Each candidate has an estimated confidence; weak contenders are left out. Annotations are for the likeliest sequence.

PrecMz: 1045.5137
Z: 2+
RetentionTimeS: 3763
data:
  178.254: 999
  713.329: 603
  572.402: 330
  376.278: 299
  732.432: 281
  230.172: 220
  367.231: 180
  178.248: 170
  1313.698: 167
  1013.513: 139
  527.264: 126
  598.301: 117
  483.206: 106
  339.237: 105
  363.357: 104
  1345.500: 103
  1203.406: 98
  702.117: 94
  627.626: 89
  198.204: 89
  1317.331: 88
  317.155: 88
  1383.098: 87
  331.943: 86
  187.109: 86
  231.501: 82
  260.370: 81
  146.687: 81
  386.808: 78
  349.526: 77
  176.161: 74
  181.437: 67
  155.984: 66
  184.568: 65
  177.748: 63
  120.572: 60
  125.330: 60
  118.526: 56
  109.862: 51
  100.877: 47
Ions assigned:
| m/z | ion |
|---|---|
| 376.278 | y1 |
| 572.402 | y3 |
| 732.432 | y4 |
| 367.231 | b1 |
| 527.264 | b2 |
| 598.301 | b3 |
| 713.329 | b4 |
| 1313.698 | y10-CH4SO |
| 339.237 | a1 |
| 1013.513 | precursor-CH4SO 2+ |
| 230.172 | tag ion |
Call: (+229.16)-HC(+57.02)ADPAC(+57.02)M(+15.99)AVC(+57.02)PVK(+229.16), probability 0.90; alternatively (+229.16)-HC(+57.02)ADP(+15.99)AC(+57.02)MAVC(+57.02)PVK(+229.16), probability 0.10
Mods: a TMT 6/10/11-plex tag on the N-terminus, carbamidomethylation on C2, carbamidomethylation on C7, oxidation on M8, carbamidomethylation on C11 and a TMT 6/10/11-plex tag on K14
Elemental formula: C81[13C]8H146N22[15N]2O25S4
Theoretical neutral mass: 2088.9983 Da
Precursor mass error: +7.0 ppm
Explained intensity: 44%
Stretches of unproven order: P5-V10, P12-V13

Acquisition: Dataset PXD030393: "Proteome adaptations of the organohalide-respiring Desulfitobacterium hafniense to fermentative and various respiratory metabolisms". The origin of the sample is Desulfitobacterium hafniense DCB-2. Recorded for this sample: strain: DCB-2; material: cells; extract: OFF-Gel peptide fraction; fraction: 09. Peptides were produced with trypsin as the protease. For these measurements the instrument was Orbitrap Fusion Lumos and fragmentation was done by HCD.